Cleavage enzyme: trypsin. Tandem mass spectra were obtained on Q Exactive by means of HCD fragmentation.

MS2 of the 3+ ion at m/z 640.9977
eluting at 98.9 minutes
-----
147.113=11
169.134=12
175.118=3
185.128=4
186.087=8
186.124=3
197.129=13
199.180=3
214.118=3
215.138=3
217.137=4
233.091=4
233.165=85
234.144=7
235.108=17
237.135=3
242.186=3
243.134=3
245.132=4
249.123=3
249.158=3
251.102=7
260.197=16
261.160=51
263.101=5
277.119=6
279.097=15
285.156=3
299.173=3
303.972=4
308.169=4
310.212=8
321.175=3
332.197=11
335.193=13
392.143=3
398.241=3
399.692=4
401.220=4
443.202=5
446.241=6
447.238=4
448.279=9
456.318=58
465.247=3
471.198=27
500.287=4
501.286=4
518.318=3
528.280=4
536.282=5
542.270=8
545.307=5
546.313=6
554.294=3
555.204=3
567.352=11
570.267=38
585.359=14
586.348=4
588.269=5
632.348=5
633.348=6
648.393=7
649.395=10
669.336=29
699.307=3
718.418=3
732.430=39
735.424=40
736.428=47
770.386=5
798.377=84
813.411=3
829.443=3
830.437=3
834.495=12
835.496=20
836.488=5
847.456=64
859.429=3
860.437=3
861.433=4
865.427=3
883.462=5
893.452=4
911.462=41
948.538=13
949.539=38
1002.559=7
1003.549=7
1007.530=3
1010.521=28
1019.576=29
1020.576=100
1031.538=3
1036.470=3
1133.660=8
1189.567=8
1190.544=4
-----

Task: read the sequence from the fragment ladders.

The precursor at m/z 640.9977, charge 3+, has a neutral mass of 1919.971 Da.

Starting from water plus a proton (19.018), the y series reads from the C-terminus:
y1 147.113: +128.095 = K
y2 260.197: +113.084 = L/I
y4 456.318: +196.121 = a gap that fits P + V (order open)
y5 585.359: +129.041 = E
y6 732.430: +147.071 = F
y7 847.456: +115.026 = D
y8 1010.521: +163.065 = Y
Subtract the last y ion from the whole peptide (MH+): 910.46 = an unread stretch

Reading the b ions from the N-terminus, with a proton (1.007) as the start:
b2 263.101: +262.094 = a gap that fits D + F, or M + M (order open)
b4 471.198: +208.097 = a gap that fits A + H (order open)
b5 570.267: +99.069 = V
b6 669.336: +99.069 = V
b7 798.377: +129.041 = E
b8 911.462: +113.085 = L/I

Putting the steps together: (262.094 Da)(208.097 Da)VVELYDFE(196.121 Da)LK. This is not a full sequence. Mass does not tell L from I, so L stands for either.

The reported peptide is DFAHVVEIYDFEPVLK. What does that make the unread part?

The gap of 262.094 is DF, calculated 262.095.
The gap of 208.097 is AH, calculated 208.096.
The gap of 196.121 is PV, calculated 196.121.
The peptide's calculated mass is 1919.967 Da.

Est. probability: 99%
Peak labels:
147.113: y1
235.108: a2
242.186: y2-H2O
260.197: y2
263.101: b2
308.169: internal AHV
310.212: internal PVL
392.143: internal DFE
399.692: b7 2+
443.202: a4
456.318: y4
465.247: internal HVVE
471.198: b4
542.270: a5
555.204: internal YDFE
567.352: y5-H2O
570.267: b5
585.359: y5
669.336: b6
732.430: y6
770.386: a7
798.377: b7
829.443: y7-H2O
830.437: y7-NH3
847.456: y7
883.462: a8
893.452: b8-H2O
911.462: b8
1010.521: y8
Probable second peptide in the scan: FLANVSTVLTSK (2+, m/z 640.37): y2 234.144, b2 261.160, b3 332.197, y3 335.193, b4 446.241, y4 448.279, b5 545.307, y6 648.393, y7 735.424, y8 834.495, y9 948.538, y10 1019.576